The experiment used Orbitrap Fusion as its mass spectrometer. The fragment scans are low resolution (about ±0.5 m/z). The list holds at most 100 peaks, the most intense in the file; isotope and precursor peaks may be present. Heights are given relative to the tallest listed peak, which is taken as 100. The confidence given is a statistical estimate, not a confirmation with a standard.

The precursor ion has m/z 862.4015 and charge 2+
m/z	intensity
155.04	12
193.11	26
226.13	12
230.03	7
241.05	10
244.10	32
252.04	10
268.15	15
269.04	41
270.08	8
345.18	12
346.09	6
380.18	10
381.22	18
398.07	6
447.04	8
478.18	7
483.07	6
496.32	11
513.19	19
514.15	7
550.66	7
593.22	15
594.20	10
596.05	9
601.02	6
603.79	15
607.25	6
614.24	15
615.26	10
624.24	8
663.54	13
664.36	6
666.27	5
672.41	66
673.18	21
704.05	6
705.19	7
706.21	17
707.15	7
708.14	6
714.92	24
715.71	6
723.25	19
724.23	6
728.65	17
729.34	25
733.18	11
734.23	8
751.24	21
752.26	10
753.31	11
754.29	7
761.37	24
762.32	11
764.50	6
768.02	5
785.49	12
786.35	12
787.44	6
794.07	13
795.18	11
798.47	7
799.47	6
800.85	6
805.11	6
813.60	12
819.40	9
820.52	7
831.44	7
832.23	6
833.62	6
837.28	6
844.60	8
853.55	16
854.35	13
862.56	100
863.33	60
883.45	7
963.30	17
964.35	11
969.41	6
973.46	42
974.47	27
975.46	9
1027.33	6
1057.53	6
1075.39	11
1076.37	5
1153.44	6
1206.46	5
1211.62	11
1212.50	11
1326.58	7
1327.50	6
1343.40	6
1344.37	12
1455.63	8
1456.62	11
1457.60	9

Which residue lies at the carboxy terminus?
K, lysine.

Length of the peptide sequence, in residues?
Residue count: 14.

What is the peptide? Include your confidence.
* HMEDTHPDHQDILK[Label:13C(6)15N(2)]	secure, 99%

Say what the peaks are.
b11++ (672.41) | y8 (973.46) | b2 (269.04) | y8 13C (974.47) | y6 (761.37) | b6 (751.24) | b4 (513.19) | a6 (723.25) | y3 (381.22) | b8 (963.30) | precursor-H2O++ (853.55) | y2 (268.15) | b5 (614.24) | y1 (155.04) | b12 (1456.62) | b6-H2O (733.18) | y10 (1211.62) | y4 (496.32) | b8 13C (964.35) | y6 13C (762.32) | a2 (241.05) | b6 13C (752.26) | b3-H2O (380.18) | b12 13C (1457.60) | y12 (1455.63) | y5 (624.24) | y11 (1326.58) | b4 13C (514.15) | b11 (1343.40) | y11 13C (1327.50) | b3 (398.07)

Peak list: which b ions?
b2, b3, b4, b5, b6, b8, b11 and b12.

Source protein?
Rho guanine nucleotide exchange factor 6 (ARHGEF6, Q15052), residues 393 to 406.